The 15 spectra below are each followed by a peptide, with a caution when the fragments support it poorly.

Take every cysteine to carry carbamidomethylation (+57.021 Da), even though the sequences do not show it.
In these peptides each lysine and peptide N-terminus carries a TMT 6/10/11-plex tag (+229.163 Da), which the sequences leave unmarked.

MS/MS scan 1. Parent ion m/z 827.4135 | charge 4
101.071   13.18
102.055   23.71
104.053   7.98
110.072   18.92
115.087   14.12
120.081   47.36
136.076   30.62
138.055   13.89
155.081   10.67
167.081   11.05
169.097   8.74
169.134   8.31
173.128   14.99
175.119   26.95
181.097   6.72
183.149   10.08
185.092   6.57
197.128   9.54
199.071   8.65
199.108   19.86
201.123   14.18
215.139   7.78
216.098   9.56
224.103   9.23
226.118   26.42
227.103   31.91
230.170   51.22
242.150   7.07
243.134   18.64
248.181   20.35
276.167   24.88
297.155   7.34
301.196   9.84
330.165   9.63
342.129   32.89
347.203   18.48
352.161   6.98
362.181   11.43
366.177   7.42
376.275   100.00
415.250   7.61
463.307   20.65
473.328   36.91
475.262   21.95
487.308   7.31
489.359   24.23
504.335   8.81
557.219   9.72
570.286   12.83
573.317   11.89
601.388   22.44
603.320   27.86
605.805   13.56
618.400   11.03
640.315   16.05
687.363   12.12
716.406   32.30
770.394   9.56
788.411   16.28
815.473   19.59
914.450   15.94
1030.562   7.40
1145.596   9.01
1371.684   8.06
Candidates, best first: unassigned
Neutral mass: 3305.625 Da

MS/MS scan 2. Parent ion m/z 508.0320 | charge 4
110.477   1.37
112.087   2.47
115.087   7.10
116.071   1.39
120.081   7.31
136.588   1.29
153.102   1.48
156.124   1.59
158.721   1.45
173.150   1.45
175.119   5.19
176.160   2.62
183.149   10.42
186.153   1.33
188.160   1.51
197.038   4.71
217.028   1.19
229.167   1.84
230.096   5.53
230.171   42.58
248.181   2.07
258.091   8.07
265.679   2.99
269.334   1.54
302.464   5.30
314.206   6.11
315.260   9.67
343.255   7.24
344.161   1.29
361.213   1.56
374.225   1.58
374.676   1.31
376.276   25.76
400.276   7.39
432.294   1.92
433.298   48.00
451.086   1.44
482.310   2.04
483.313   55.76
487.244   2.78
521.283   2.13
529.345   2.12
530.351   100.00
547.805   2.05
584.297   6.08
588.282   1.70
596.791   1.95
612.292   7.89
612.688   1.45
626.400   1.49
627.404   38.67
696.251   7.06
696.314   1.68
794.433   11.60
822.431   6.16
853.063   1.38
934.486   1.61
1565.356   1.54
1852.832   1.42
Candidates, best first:
  IGT(+79.97)PTRPCPLPPGK - 98%
Mods: phosphorylation on T3; Monoisotopic mass: 2028.0997 Da; Neutral mass: 2028.099 Da
Assignments:
530.351 → y3
483.313 → b3-H3PO4
433.298 → y2
230.171 → cleaved tag
627.404 → y4
376.276 → y1
315.260 → a1
258.091 → PC internal
612.292 → PTRPC internal
400.276 → b2
343.255 → b1
314.206 → y4²⁺
230.096 → PC-CO internal
265.679 → y3²⁺
112.087 → imm R-NH3
596.791 → b8²⁺
588.282 → b8-NH3²⁺

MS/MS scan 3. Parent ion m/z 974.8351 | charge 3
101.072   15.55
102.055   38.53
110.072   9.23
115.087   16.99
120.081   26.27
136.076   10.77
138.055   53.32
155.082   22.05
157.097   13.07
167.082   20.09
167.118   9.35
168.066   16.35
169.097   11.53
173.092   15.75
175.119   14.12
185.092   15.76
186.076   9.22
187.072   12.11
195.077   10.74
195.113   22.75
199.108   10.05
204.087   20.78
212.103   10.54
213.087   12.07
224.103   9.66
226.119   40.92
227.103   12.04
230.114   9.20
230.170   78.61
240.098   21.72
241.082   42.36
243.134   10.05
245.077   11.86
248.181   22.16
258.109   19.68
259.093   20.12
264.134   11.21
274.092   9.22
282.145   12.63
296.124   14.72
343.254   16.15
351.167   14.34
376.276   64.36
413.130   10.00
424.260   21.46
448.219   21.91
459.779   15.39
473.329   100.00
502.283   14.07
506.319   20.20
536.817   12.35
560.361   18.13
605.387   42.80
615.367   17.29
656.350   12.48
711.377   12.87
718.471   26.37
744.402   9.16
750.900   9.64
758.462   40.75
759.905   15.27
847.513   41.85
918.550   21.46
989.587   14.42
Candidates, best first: unassigned
Neutral mass: 2921.483 Da

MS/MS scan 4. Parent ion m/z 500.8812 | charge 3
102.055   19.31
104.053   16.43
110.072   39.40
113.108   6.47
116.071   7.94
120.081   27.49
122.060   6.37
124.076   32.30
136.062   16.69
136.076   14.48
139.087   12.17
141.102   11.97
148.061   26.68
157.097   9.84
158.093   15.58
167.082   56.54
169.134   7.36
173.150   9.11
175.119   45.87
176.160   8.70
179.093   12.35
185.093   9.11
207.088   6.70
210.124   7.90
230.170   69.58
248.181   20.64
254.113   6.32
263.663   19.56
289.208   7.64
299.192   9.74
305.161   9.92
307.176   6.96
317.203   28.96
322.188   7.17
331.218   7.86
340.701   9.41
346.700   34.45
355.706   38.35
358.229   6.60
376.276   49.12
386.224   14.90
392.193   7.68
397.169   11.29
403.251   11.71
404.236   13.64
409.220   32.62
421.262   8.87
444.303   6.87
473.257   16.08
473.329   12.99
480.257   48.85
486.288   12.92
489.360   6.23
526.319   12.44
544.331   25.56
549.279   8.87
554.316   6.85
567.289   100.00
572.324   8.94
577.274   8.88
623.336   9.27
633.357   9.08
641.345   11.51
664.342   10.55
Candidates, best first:
  SSS(+79.97)VS(+79.97)PSASFR - 85%
  SS(+79.97)SVS(+79.97)PSASFR - 10%
Too few site-determining ions to place the modification firmly.
Mods: phosphorylation on S3 and phosphorylation on S5; Monoisotopic mass: 1499.6261 Da; Neutral mass: 1499.622 Da
Assignments for the first candidate:
567.289 → y5
230.170 → cleaved tag
480.257 → y4
175.119 → y1
409.220 → y3
317.203 → b1
120.081 → imm F
473.257 → b3-H3PO4
158.093 → y1-NH3
386.224 → b2-H2O
404.236 → b2
664.342 → y6
305.161 → y2-NH3
572.324 → b4-H3PO4
549.279 → y5-H2O
392.193 → y3-NH3
289.208 → a1
322.188 → y2

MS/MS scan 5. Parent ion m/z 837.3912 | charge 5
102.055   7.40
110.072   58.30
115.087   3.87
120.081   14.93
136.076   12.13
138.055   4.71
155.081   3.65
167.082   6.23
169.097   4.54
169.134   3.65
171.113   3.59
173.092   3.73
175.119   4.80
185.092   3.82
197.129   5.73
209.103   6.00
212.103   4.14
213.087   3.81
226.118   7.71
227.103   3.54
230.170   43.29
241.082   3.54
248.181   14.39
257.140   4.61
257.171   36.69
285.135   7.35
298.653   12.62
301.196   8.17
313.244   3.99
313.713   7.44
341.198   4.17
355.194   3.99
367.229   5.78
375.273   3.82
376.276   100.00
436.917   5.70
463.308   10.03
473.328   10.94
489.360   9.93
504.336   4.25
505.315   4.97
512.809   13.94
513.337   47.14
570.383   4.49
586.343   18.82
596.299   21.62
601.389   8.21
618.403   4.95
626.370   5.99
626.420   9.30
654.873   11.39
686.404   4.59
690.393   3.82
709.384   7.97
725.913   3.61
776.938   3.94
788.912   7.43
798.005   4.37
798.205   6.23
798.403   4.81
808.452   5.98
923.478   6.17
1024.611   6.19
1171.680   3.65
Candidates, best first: no peptide assigned
Neutral mass: 4181.920 Da

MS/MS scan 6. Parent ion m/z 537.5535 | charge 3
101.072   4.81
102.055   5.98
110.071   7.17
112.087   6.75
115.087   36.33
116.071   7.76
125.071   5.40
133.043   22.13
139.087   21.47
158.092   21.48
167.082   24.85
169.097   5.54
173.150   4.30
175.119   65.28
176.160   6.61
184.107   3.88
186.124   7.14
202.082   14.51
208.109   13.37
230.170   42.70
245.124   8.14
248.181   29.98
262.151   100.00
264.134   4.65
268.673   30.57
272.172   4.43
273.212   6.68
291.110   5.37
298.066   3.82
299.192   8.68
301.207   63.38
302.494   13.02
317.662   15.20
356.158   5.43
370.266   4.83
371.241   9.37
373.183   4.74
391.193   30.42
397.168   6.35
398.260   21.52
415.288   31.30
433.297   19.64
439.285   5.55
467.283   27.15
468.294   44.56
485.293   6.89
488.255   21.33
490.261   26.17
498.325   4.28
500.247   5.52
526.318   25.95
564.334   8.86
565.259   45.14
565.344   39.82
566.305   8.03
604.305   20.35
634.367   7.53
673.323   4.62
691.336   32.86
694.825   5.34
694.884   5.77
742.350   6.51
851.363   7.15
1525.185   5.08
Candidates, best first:
  S(+79.97)VS(+79.97)PCSNVESR - 98%
Mods: phosphorylation on S1 and phosphorylation on S3; Monoisotopic mass: 1609.6411 Da; Neutral mass: 1609.639 Da
Assignments:
262.151 → y2
175.119 → y1
565.259 → b3-H3PO4
230.170 → cleaved tag
691.336 → y6
391.193 → y3
490.261 → y4
133.043 → imm C(cam)
398.260 → b2-H3PO4
158.092 → y1-NH3
604.305 → y5
245.124 → y2-NH3
851.363 → y7
112.087 → imm R-NH3
397.168 → b1
102.055 → imm E
373.183 → y3-H2O
673.323 → y6-H2O

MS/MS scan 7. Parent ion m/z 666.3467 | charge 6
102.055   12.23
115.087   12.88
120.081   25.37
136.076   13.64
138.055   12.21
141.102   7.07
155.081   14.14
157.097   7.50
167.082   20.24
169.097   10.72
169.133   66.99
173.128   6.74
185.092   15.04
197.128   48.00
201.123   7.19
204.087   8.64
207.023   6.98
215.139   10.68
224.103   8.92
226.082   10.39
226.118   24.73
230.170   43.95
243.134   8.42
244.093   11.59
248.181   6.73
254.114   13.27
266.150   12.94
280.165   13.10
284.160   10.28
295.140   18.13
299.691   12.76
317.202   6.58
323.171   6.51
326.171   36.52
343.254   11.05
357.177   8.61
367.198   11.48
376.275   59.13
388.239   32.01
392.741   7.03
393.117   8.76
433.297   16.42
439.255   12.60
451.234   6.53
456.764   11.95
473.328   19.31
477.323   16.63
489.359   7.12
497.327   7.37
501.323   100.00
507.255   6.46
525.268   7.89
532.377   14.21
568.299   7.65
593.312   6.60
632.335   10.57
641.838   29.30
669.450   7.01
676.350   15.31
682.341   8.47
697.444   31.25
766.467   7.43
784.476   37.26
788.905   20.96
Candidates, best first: unidentified
Neutral mass: 3992.037 Da

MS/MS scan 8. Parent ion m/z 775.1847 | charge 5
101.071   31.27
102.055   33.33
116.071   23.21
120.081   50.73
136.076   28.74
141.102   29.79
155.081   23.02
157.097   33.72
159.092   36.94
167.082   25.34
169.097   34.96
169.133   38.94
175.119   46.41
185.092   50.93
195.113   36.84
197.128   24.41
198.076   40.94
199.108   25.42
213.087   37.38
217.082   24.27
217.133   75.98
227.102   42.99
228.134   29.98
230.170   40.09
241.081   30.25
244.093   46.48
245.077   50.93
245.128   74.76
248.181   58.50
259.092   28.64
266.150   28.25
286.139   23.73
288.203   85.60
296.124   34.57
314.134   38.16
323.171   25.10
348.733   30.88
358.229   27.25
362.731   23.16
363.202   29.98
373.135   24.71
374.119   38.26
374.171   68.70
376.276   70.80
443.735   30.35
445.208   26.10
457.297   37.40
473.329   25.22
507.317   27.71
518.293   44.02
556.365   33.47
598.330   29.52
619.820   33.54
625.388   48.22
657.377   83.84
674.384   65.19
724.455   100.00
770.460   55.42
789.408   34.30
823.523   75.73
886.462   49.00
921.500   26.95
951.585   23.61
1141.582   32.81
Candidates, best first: no peptide assigned
Neutral mass: 3870.887 Da

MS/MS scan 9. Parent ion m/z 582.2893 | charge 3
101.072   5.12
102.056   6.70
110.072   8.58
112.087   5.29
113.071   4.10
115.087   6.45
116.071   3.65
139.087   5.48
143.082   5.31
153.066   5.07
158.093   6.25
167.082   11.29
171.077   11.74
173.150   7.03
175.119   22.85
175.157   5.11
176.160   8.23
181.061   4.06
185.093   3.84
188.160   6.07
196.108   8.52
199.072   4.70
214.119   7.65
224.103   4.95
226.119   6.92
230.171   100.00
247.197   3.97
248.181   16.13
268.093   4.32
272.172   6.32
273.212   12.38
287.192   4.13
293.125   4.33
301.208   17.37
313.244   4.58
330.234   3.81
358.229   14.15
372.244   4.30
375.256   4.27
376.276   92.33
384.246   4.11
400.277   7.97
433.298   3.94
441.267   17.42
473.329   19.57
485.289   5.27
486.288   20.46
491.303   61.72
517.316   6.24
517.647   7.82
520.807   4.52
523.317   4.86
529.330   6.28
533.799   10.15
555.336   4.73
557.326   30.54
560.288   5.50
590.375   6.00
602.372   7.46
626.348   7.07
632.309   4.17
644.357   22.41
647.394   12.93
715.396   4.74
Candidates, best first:
  QQASAS(+79.97)TDGVDK - 70%
  QQASAST(+79.97)DGVDK - 30%
Too few site-determining ions to place the modification firmly.
Neutral mass: 1743.846 Da
Assignments for the first candidate:
230.171 → cleaved tag
376.276 → y1
491.303 → y2
557.326 → b3
644.357 → b4
486.288 → b2
358.229 → b1
647.394 → y4
626.348 → b4-H2O
529.330 → a3
590.375 → y3
101.072 → imm Q
715.396 → b5
330.234 → a1

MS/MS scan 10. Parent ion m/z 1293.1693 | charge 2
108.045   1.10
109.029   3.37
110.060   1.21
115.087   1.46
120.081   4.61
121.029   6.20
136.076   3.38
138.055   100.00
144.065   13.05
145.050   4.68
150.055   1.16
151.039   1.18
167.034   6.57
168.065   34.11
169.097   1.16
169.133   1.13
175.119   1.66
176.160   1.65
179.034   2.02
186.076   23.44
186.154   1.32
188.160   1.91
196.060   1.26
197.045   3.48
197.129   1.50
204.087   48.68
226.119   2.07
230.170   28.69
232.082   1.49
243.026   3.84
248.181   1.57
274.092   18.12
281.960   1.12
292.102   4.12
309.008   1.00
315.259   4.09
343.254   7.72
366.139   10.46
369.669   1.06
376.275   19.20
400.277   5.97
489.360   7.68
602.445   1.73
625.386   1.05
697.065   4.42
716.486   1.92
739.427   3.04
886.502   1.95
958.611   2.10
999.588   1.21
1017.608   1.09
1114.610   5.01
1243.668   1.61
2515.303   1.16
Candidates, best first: unknown
Neutral mass: 2584.324 Da

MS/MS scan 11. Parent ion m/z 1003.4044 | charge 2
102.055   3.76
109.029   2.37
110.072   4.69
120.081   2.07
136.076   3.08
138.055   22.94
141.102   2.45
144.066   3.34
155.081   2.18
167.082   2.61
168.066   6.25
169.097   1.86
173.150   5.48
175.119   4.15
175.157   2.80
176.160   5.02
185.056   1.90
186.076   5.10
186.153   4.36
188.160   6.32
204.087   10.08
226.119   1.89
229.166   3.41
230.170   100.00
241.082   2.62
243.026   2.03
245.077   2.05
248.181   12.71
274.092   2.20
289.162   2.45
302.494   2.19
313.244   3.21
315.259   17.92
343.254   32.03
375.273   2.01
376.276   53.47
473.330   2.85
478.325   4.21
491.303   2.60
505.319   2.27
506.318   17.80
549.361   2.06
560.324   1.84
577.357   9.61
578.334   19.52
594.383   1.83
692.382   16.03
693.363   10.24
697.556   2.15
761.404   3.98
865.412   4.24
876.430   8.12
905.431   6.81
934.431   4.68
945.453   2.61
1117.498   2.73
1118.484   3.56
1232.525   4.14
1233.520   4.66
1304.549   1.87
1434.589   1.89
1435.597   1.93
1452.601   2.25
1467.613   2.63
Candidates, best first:
  LYADS(+79.97)DS(+79.97)GDDSDK - 99%
Mods: phosphorylation on S5 and phosphorylation on S7; Monoisotopic mass: 2004.8008 Da; Neutral mass: 2004.794 Da
Assignments:
230.170 → cleaved tag
376.276 → y1
343.254 → b1
578.334 → y3
315.259 → a1
506.318 → b2
692.382 → b4
693.363 → y4
577.357 → b3
876.430 → b6-H3PO4
934.431 → y7-H3PO4
865.412 → y6
478.325 → a2
761.404 → b5-H3PO4
136.076 → imm Y
491.303 → y2
549.361 → a3
560.324 → y3-H2O

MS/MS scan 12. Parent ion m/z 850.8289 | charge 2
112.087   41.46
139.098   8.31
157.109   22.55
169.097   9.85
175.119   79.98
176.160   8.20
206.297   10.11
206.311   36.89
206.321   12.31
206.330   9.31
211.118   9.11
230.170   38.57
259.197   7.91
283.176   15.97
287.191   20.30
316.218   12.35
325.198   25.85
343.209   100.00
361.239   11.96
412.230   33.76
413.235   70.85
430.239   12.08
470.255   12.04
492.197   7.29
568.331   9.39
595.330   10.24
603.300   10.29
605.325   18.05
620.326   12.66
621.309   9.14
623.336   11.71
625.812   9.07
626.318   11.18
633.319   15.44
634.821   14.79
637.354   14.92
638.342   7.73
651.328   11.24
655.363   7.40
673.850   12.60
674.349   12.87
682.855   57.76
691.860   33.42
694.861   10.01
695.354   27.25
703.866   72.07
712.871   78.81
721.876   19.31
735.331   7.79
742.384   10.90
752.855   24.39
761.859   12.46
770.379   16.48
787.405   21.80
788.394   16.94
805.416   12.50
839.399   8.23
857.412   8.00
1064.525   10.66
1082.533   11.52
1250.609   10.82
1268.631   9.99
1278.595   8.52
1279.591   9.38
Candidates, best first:
  GGS(+79.97)GYHS(+79.97)RS(+79.97)PAR - 98%
Mods: phosphorylation on S3, phosphorylation on S7 and phosphorylation on S9; Monoisotopic mass: 1699.6473 Da; Neutral mass: 1699.643 Da
Assignments:
343.209 → y3
175.119 → y1
413.235 → b3-H3PO4
112.087 → imm R-NH3
230.170 → cleaved tag
412.230 → y4-H3PO4
325.198 → y3-H2O
157.109 → y1-H2O
287.191 → b1
770.379 → b6-H3PO4
633.319 → b5-H3PO4
316.218 → a2
470.255 → b4-H3PO4
568.331 → y5-H3PO4
259.197 → a1
735.331 → y6-H3PO4
492.197 → y4-H2O

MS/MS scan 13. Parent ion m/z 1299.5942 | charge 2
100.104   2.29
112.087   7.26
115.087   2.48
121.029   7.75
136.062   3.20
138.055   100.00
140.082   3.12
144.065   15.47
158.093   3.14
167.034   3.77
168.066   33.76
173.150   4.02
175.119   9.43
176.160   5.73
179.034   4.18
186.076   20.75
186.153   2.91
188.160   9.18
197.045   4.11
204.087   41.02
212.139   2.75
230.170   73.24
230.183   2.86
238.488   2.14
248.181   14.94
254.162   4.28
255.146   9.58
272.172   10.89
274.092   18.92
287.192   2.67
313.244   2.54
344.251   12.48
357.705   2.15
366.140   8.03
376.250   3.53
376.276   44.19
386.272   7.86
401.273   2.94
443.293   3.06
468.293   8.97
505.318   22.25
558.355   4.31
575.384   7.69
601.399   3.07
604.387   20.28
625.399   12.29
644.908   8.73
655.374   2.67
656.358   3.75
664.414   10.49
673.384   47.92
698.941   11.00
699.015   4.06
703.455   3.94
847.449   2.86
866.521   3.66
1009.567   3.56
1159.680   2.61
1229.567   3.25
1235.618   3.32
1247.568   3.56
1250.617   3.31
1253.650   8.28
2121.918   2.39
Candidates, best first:
  RTADSSSS(+79.97)EDEEEYVVEK - 45%
  RTADSSS(+79.97)SEDEEEYVVEK - 45%
  RTADSS(+79.97)SSEDEEEYVVEK - 5%
Too few site-determining ions to place the modification firmly.
Neutral mass: 2597.174 Da
Assignments for the first candidate:
230.170 → cleaved tag
673.384 → b4
376.276 → y1
505.318 → y2
604.387 → y3
1253.650 → y8
386.272 → b1
112.087 → imm R-NH3
558.355 → b3
703.455 → y4
656.358 → b4-NH3
866.521 → y5
1247.568 → b10-H3PO4
1250.617 → prec-H3PO4²⁺
847.449 → b6
655.374 → b4-H2O

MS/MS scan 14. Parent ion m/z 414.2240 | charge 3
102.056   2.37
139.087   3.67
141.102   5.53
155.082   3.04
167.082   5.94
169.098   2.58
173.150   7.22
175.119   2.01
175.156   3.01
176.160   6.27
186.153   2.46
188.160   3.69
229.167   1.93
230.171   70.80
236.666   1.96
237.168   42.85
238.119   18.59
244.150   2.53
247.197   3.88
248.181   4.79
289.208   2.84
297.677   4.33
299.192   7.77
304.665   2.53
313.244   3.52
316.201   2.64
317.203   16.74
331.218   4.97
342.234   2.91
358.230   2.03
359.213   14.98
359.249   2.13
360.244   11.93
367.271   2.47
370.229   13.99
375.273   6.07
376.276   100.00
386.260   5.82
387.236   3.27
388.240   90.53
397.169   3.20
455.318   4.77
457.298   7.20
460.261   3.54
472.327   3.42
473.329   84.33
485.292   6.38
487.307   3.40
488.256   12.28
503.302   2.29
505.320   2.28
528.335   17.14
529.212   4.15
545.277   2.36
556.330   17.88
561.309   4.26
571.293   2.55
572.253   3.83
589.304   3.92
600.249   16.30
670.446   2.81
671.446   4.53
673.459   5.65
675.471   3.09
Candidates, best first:
  SAT(+79.97)QAPK - 90%
Mods: phosphorylation on T3; Monoisotopic mass: 1239.6630 Da; Neutral mass: 1239.650 Da
Assignments:
376.276 → y1
388.240 → b2
473.329 → y2
230.171 → cleaved tag
237.168 → y2²⁺
317.203 → b1
370.229 → b2-H2O
360.244 → a2
141.102 → AP-CO internal
455.318 → y2-H2O
289.208 → a1
169.098 → AP internal
359.249 → y1-NH3

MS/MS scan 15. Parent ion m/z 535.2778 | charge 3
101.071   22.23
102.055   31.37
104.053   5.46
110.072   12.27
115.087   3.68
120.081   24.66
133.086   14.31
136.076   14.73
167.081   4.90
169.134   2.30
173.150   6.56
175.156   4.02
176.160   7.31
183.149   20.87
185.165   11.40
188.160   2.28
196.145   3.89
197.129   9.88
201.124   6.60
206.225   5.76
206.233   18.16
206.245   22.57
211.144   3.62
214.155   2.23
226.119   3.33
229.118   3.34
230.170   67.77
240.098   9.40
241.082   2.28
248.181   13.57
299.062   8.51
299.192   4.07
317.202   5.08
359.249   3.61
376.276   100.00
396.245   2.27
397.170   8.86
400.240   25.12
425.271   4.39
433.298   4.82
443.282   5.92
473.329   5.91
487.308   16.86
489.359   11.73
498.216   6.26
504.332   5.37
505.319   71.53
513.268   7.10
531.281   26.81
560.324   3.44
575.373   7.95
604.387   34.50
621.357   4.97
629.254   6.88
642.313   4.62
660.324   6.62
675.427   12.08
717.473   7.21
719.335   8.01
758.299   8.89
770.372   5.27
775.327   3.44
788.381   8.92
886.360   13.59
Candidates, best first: unassigned
Neutral mass: 1602.812 Da

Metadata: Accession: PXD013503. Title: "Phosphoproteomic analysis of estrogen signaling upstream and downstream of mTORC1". Sample organism: Homo sapiens. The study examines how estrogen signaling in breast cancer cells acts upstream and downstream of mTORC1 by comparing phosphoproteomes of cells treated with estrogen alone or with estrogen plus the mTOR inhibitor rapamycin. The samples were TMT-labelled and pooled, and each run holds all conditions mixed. What were the spectra measured on? Q Exactive.